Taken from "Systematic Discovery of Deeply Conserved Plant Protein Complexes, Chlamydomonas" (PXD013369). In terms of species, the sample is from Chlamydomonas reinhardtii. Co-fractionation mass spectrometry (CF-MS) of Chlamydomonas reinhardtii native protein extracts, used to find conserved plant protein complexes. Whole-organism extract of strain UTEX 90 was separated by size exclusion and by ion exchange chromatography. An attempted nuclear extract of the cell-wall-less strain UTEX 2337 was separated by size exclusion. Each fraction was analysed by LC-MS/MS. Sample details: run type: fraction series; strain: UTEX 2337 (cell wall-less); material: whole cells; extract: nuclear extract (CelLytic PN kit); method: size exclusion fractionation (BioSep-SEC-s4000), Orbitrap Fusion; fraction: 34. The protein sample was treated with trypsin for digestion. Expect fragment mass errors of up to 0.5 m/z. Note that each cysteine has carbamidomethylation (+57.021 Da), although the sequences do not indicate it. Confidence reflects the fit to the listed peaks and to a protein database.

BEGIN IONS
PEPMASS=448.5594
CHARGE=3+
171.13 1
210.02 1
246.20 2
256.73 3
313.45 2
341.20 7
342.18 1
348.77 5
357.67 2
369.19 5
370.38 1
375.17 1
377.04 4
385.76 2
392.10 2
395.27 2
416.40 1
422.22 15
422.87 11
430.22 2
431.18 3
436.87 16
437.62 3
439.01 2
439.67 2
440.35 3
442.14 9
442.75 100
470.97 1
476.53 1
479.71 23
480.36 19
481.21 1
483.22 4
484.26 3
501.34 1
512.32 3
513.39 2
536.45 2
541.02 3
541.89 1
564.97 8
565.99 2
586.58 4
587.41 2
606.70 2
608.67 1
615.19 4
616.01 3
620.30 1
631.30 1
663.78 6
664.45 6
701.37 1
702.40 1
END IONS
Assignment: QSGIDFALHEAR (prob. 99%)
Mods: none | Chemical formula: C58H90N18O19 | Calculated mass: 1342.6630 Da | Share of listed intensity explained: 52% | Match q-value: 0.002 | Species: Chlamydomonas reinhardtii | Observed mass: 1342.656 Da
Assignments: 348.77 y6 2+; 369.19 b4-NH3; 370.38 b4-NH3 iso1; 422.22 y7 2+; 442.75 parent-H2O 3+; 479.71 y8 2+; 483.22 b5-H2O; 512.32 y4; 564.97 y10 2+